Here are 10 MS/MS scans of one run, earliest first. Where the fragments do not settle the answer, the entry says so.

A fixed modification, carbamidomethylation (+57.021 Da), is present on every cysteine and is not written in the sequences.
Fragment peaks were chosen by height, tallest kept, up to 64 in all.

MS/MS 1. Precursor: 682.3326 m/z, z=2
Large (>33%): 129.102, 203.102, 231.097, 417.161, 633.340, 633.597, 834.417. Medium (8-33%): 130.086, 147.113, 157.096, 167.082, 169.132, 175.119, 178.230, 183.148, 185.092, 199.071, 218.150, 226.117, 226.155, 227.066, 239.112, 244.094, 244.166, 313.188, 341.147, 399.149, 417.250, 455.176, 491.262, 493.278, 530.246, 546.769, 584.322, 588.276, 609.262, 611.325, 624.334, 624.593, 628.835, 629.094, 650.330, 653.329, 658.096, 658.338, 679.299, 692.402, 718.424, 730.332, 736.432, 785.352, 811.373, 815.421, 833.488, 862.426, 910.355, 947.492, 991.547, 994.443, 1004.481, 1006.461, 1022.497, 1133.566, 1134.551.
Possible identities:
1) TEADLPKPTS[+79.9663]PK [0.95]
Theoretical neutral mass: 1362.6432 Da
Cleavages seen: 6 of 11
Neutral mass: 1362.651 Da
Order taken from the database: T1-E2, A3-D4, P6-K7, P8-S10
Peak assignments: y1-H2O = 129.102, y1-NH3 = 130.086, y1 = 147.113, a2 = 203.102, y2-H2O = 226.155, b2 = 231.097, y2 = 244.166, y3-H3PO4 = 313.188, b4-H2O = 399.149, b4 = 417.161, b5 = 530.246, y5 = 609.262, parent-H3PO4++ = 633.340, y7-H3PO4 = 736.432, y7 = 834.417, y8 = 947.492, y10 = 1133.566

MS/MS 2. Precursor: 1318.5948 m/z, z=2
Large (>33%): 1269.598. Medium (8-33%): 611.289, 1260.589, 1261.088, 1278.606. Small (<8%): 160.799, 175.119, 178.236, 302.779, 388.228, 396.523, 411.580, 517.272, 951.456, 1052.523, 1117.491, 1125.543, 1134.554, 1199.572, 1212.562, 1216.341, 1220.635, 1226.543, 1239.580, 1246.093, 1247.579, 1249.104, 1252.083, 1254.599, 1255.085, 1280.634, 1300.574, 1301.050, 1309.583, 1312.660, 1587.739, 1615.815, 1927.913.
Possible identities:
1) NSS[+79.9663]PRSPTNSSEIFTPAHEENVR [0.45]
2) NSSPRS[+79.9663]PTNSSEIFTPAHEENVR [0.35]
3) NS[+79.9663]SPRSPTNSSEIFTPAHEENVR [0.05]
Localization is not certain.
Taxon: Mus musculus
Neutral mass: 2635.175 Da
Peak assignments (first sequence): y1 = 175.119, y3 = 388.228, y4 = 517.272, b6-H3PO4 = 611.289, y8 = 951.456, y9 = 1052.523, y20-H2O++ = 1125.543, y20++ = 1134.554, y10 = 1199.572, y22-H3PO4++ = 1212.562, b12-H3PO4 = 1226.543, parent-H3PO4++ = 1269.598, parent-H2O++ = 1309.583, y11 = 1312.660, b15-H3PO4 = 1587.739, y17 = 1927.913

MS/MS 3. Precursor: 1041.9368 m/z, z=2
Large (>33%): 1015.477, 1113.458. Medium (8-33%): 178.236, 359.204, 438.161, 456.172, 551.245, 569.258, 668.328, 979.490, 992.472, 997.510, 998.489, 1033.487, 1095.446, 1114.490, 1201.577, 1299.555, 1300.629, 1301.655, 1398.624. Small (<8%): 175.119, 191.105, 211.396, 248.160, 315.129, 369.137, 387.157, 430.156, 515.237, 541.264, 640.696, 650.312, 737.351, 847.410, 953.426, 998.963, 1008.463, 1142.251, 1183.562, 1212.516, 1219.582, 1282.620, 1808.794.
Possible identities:
1) TS[+79.9663]SESIVSVPASSTSGS[+79.9663]PSR [0.20]
2) TSS[+79.9663]ESIVSVPASSTSGS[+79.9663]PSR [0.20]
3) T[+79.9663]SSESIVSVPASSTSGS[+79.9663]PSR [0.10]
4) TSSES[+79.9663]IVSVPASSTSGS[+79.9663]PSR [0.10]
Localization is not certain.
Neutral mass: 2081.859 Da
Peak assignments (first sequence): y1 = 175.119, y3 = 359.204, y11-H3PO4 = 1015.477, y11-H2O = 1095.446, y11 = 1113.458, y13-H3PO4 = 1201.577, y12 = 1212.516, y13 = 1299.555, y14 = 1398.624

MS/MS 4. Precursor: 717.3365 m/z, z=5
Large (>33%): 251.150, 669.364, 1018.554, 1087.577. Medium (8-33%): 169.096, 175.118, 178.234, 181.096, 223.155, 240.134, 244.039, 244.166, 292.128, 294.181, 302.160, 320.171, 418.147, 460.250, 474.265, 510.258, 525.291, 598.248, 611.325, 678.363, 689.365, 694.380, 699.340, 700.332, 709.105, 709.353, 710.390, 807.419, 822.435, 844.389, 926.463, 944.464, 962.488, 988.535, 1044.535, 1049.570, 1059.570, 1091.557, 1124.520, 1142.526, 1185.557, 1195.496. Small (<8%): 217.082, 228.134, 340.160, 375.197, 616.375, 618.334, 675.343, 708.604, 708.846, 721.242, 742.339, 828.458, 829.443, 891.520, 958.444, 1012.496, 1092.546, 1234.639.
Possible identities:
1) YQDEDTPPLEHS[+79.9663]PAHLPNQVNAPELVHVAER [0.45]
2) YQDEDT[+79.9663]PPLEHSPAHLPNQVNAPELVHVAER [0.40]
Localization is not certain.
Taxon: Mus musculus
Neutral mass: 3581.646 Da
Peak assignments (first sequence): y1 = 175.118, b2 = 292.128, y3 = 375.197, y4 = 474.265, y9++ = 525.291, y5 = 611.325, y6 = 710.390, y25+++ = 944.464, y9 = 1049.570, y11 = 1234.639

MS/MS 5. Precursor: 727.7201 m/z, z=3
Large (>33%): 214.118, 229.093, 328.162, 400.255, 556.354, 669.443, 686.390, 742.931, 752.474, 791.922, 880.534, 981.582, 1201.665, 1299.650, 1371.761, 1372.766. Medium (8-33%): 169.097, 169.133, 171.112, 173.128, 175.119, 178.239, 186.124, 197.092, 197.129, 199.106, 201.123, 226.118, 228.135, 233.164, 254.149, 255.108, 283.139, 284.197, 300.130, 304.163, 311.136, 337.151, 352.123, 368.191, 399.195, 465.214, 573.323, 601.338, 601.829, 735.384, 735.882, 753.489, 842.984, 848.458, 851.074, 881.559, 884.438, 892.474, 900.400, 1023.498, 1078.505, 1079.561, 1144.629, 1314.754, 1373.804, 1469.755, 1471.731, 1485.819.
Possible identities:
1) VNNASLIGLGYTQT[+79.9663]LRPGVK [0.99]
Theoretical neutral mass: 2180.1355 Da
Cleavages seen: 11 of 19
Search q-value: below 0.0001
Taxon: Mus musculus
Neutral mass: 2180.138 Da
Order taken from the database: V1-N2, G8-L9, G10-Y11, T12-T14, P17-K20
Peak assignments: internal-IG = 171.112, internal-SL-CO = 173.128, a2 = 186.124, b2-NH3 = 197.092, internal-SL = 201.123, b2 = 214.118, internal-GLG = 228.135, internal-NN = 229.093, internal-PGV = 254.149, internal-LIG = 284.197, internal-NNA = 300.130, b3-NH3 = 311.136, b3 = 328.162, b4 = 399.195, y4 = 400.255, y5 = 556.354, y11-H3PO4++ = 601.338, y6 = 669.443, y13-H3PO4++ = 686.390, y13++ = 735.384, y13++ isotope = 735.882, y14-H3PO4++ = 742.931, y7-H3PO4 = 752.474, y14++ = 791.922, y16-H3PO4++ = 842.984, y15++ = 848.458, y8-H3PO4 = 880.534, y9-H3PO4 = 981.582, y9 = 1079.561, y10-H3PO4 = 1144.629, y11-H3PO4 = 1201.665, y11 = 1299.650, y12-H3PO4 = 1314.754, y13-H3PO4 = 1371.761, y13-H3PO4 isotope = 1372.766, y13 = 1469.755

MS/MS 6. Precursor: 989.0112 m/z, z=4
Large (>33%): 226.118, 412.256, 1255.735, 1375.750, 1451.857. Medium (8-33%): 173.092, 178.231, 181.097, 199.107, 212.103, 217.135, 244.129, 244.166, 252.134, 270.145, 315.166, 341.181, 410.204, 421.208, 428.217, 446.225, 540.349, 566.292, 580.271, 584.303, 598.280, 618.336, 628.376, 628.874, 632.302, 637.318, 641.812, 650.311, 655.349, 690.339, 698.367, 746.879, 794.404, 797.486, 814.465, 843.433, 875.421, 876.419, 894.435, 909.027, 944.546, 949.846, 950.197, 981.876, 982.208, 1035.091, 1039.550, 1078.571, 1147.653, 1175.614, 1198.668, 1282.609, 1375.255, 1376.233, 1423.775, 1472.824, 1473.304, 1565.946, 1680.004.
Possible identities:
1) ATAAPTAASST[+79.9663]PPPEGATPQPGVHNLPVPTLFGTVKPAPK [0.60]
2) ATAAPTAASS[+79.9663]TPPPEGATPQPGVHNLPVPTLFGTVKPAPK [0.20]
3) ATAAPTAAS[+79.9663]STPPPEGATPQPGVHNLPVPTLFGTVKPAPK [0.05]
Localization is not certain.
Taxon: Mus musculus
Neutral mass: 3952.016 Da
Peak assignments (first sequence): b2 = 173.092, internal-PT-H2O = 181.097, internal-PT = 199.107, b3-H2O = 226.118, b3 = 244.129, y2 = 244.166, internal-APT-H2O = 252.134, internal-APT = 270.145, b4 = 315.166, internal-TAAP = 341.181, y4 = 412.256, internal-PPPE = 421.208, internal-PTAAS = 428.217, y5 = 540.349, b7-H2O = 566.292, b7 = 584.303, internal-PGVHNL = 618.336, y12++ = 628.376, y12++ isotope = 628.874, y8 = 797.486, y9 = 944.546, y29+++ = 981.876, y29+++ isotope = 982.208, y20++ = 1035.091, y22++ = 1147.653, y12 = 1255.735, y27++ = 1375.255, y27++ isotope = 1375.750, y28++ = 1423.775, y14 = 1451.857

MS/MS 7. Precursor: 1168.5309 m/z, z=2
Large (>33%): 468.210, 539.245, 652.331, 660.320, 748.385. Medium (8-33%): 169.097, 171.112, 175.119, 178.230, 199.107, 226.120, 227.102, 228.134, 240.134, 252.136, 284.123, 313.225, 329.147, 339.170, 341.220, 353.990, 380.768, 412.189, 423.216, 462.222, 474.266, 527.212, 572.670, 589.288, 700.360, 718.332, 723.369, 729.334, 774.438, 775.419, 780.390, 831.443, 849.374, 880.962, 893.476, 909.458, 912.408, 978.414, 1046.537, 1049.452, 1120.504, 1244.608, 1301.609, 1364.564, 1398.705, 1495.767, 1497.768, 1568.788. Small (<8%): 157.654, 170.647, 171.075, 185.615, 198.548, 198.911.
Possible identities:
1) [-17.0265]-QVQEAIAGISSAAQATS[+79.9663]PTDEAK [0.85]
Theoretical neutral mass: 2335.0581 Da
Cleavages seen: 9 of 22
Taxon: Mus musculus
Neutral mass: 2335.047 Da
Order taken from the database: Q1-Q3, S10-S17, P18-T19, D20-K23
Peak assignments: internal-QEA = 329.147, b3 = 339.170, y4 = 462.222, b4 = 468.210, b5 = 539.245, b6 = 652.331, y6 = 660.320, b7 = 723.369, b8 = 780.390, b9 = 893.476

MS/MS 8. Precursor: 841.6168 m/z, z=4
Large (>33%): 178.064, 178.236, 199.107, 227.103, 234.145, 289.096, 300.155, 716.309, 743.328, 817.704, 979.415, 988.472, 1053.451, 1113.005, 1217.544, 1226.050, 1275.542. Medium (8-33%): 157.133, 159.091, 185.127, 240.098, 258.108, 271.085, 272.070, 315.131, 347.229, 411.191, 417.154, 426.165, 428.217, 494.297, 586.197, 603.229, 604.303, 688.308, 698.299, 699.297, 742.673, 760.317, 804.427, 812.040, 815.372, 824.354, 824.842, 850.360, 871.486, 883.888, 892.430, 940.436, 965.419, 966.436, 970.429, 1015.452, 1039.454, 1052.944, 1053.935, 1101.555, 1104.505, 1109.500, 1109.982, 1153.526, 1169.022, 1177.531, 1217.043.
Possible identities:
1) CQQEGLVPEGS[+79.9663]ADEERDHWQQFYFLSK [0.90]
Theoretical neutral mass: 3362.4340 Da
Cleavages seen: 9 of 26
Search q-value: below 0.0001
Taxon: Mus musculus
Neutral mass: 3362.438 Da
Order taken from the database: C1-Q2, E4-L6, P8-E14, E15-Q21, F22-Y23, S26-K27
Peak assignments: imm. W = 159.091, y2 = 234.145, b2-H2O = 271.085, b2-NH3 = 272.070, b2 = 289.096, internal-EGL = 300.155, internal-QEG = 315.131, y3 = 347.229, b3 = 417.154, y4 = 494.297, b5-NH3 = 586.197, a6 = 688.308, b6-H2O = 698.299, b6 = 716.309, y6 = 804.427, b7 = 815.372, y20+++ = 850.360, y13++ = 892.430, y18-H3PO4++ = 1113.005, y19-H3PO4++ = 1177.531, y20-H3PO4++ = 1226.050

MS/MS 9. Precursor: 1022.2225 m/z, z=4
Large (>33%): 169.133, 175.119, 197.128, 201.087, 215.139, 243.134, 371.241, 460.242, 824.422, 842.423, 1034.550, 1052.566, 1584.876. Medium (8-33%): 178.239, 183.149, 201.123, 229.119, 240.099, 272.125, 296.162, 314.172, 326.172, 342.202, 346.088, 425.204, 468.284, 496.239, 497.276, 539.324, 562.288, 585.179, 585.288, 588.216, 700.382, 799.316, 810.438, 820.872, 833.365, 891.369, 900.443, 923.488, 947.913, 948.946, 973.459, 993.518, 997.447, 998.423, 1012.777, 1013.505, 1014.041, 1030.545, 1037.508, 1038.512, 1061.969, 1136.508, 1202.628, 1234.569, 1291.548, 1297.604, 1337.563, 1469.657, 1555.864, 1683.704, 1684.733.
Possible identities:
1) ELAEAAKEPLPVEQDDDIEVIVDETSDHTEETS[+79.9663]PVR [0.60]
2) ELAEAAKEPLPVEQDDDIEVIVDETSDHTEET[+79.9663]SPVR [0.15]
3) ELAEAAKEPLPVEQDDDIEVIVDETSDHT[+79.9663]EETSPVR [0.10]
Localization is not certain.
Taxon: Mus musculus
Neutral mass: 4084.861 Da
Peak assignments (first sequence): internal-PV-CO = 169.133, y1 = 175.119, internal-PV = 197.128, internal-AE = 201.087, internal-VE-CO = 201.123, a2 = 215.139, internal-VE = 229.119, b2 = 243.134, internal-AEA = 272.125, b3-H2O = 296.162, b3 = 314.172, internal-PVE = 326.172, internal-IEV = 342.202, internal-DDD = 346.088, y3 = 371.241, b4-H2O = 425.204, internal-KEPL = 468.284, b5-H2O = 496.239, b6 = 585.288, b8-H2O = 824.422, b8 = 842.423, y15++ = 891.369, y8-H3PO4 = 900.443, y16++ = 947.913, y17++ = 997.447, y8 = 998.423, b10-H2O = 1034.550, y9-H3PO4 = 1037.508, y9-H3PO4 isotope = 1038.512, b10 = 1052.566, y18++ = 1061.969, b22++ = 1202.628, y13-H3PO4 = 1469.657

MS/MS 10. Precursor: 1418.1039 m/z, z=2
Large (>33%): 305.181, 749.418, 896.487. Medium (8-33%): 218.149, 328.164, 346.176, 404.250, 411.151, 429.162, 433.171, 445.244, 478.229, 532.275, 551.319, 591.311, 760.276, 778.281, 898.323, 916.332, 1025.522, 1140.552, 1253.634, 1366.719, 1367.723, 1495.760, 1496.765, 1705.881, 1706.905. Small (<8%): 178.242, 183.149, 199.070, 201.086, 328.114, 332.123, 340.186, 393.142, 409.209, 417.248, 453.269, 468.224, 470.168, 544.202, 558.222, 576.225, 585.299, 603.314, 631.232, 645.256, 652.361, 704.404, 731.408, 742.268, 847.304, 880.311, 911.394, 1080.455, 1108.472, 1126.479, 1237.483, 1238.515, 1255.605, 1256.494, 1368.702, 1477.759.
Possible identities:
1) ESETFSDS[+79.9663]S[+79.9663]PIEIIDEFPTFVSAK [0.30]
2) ESETFS[+79.9663]DSS[+79.9663]PIEIIDEFPTFVSAK [0.25]
3) ES[+79.9663]ETFSDSS[+79.9663]PIEIIDEFPTFVSAK [0.15]
4) ESET[+79.9663]FSDSS[+79.9663]PIEIIDEFPTFVSAK [0.10]
Localization is not certain.
Taxon: Mus musculus
Neutral mass: 2834.193 Da
Peak assignments (first sequence): b2-H2O = 199.070, y2 = 218.149, y3 = 305.181, b3-H2O = 328.114, internal-FPT-H2O = 328.164, internal-PIE = 340.186, internal-FPT = 346.176, y4 = 404.250, b4-H2O = 429.162, internal-PTFV = 445.244, internal-PIEI = 453.269, internal-PTFVS = 532.275, y5 = 551.319, b5-H2O = 576.225, internal-PTFVSA = 603.314, y6 = 652.361, y7-H2O = 731.408, y7 = 749.418, b7-H2O = 778.281, y8 = 896.487, y9 = 1025.522, y10 = 1140.552, y11 = 1253.634, y12 = 1366.719, y12 isotope = 1367.723, y13-H2O = 1477.759, y13 = 1495.760, y13 isotope = 1496.765, y15 = 1705.881

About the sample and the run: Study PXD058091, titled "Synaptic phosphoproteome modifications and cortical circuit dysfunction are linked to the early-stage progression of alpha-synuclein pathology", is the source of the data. The sample analysed here came from Mus musculus. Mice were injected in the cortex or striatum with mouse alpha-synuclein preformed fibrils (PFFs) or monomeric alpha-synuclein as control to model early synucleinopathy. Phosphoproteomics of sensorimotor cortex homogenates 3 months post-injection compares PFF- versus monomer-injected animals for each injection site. Conditions of this sample: strain: C57; material: sensorimotor cortex homogenate; treatment: alpha-synuclein preformed fibrils; time: 3 months post-injection; extract: phosphopeptide enrichment (PolyMAC). The proteins were cleaved with trypsin. Recorded with HCD fragmentation (instrument: Orbitrap Fusion Lumos).